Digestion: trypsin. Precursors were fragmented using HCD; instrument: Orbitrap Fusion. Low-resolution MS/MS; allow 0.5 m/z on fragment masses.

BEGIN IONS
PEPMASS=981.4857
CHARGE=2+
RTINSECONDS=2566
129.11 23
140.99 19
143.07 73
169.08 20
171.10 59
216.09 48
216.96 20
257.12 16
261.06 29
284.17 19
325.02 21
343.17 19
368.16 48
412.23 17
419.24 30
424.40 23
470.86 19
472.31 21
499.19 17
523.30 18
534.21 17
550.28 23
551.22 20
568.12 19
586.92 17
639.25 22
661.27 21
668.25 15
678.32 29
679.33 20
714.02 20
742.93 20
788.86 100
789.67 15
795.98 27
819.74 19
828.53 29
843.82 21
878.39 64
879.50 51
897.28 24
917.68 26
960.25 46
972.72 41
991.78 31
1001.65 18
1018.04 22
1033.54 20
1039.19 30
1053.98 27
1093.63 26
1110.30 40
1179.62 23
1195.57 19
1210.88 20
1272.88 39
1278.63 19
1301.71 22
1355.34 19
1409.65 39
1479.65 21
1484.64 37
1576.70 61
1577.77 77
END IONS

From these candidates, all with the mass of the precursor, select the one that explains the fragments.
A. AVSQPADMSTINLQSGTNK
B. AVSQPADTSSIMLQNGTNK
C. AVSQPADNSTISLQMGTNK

C fits best. Counting the matched b and y ions gives 6 for A, 9 for B and 11 for C.

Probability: 99%
What each peak is:
261.06,y2
419.24,y4
550.28,y5
678.32,y6
878.39,y8
1179.62,y11
1479.65,y14
1576.70,y15
788.86,y15^2
171.10,b2
129.11,y1-H2O
661.27,y6-NH3
368.16,b4-H2O
143.07,a2
972.72,parent-H2O^2